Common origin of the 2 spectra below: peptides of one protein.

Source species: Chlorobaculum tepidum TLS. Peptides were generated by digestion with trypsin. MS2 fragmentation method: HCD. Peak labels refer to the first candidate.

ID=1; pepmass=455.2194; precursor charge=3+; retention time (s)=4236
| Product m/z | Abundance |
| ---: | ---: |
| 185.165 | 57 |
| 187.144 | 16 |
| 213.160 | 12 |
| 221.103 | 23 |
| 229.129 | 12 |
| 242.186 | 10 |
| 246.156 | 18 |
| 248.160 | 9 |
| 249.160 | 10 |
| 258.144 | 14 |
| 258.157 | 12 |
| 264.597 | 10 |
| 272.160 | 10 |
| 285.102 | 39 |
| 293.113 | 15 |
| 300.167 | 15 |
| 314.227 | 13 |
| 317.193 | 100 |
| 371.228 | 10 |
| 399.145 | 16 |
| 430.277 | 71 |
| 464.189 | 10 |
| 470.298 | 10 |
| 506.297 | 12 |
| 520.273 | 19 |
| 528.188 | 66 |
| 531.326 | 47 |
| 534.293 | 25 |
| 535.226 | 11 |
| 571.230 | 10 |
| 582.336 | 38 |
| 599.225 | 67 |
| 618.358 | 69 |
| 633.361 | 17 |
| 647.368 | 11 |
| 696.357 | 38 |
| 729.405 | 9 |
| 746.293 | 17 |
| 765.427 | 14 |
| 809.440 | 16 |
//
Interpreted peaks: {"246.156": "y2 +AR", "317.193": "y3 +A", "430.277": "y4 +I", "531.326": "y5 +T", "618.358": "y6 +S", "765.427": "y7 +F", "285.102": "b2 +M(+15.99)H", "399.145": "b3 +N", "528.188": "b4 +E", "264.597": "b4(2+)", "599.225": "b5 +A", "746.293": "b6 +F", "229.129": "y2-NH3", "300.167": "y3-NH3", "221.103": "b2-CH4SO", "464.189": "b4-CH4SO", "535.226": "b5-CH4SO", "571.230": "a5"}
Proposed sequence: M(+15.99)HNEAFSTIAAR
How sure: high

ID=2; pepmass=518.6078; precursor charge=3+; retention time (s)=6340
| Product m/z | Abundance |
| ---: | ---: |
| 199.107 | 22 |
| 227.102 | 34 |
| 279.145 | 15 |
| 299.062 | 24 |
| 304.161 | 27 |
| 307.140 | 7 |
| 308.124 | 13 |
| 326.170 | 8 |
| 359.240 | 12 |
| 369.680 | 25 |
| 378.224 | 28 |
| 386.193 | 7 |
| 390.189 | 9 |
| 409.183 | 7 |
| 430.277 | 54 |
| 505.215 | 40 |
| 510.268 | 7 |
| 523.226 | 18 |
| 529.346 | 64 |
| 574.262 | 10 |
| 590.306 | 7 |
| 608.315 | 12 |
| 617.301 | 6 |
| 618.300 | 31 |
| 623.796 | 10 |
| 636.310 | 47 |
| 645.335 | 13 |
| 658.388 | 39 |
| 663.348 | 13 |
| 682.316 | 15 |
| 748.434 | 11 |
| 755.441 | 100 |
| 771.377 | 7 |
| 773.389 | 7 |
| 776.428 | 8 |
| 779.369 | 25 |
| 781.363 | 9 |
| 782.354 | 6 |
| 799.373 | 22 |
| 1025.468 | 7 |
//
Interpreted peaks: {"359.240": "y3 +ALR", "430.277": "y4 +A", "529.346": "y5 +V", "658.388": "y6 +E", "755.441": "y7 +P", "378.224": "y7(2+)", "409.183": "b4", "523.226": "b5 +N", "636.310": "b6 +L", "799.373": "b7 +Y", "1025.468": "b9 +PE", "505.215": "b5-H2O", "618.300": "b6-H2O", "781.363": "b7-H2O", "782.354": "b7-NH3", "608.315": "a6", "771.377": "a7", "199.107": "int(PE-CO)", "227.102": "int(PE)", "326.170": "int(PEV)"}
Proposed sequence: EAAHNLYPEVAALR
How sure: high
Probably co-isolated: RELYTIPGDTFSR, charge 3, m/z 518.94; its peaks: y4 510.268, b5 663.348, y6 682.316, b6 776.428, y7 779.369

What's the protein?
Peptidase, M20/M25/M40 family (CT1052, Q8KDJ8).

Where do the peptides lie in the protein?
MHNEAFSTIAAR (1-12), EAAHNLYPEVAALR (15-28).

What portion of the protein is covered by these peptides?
In residues: 26 of 406, or 6%.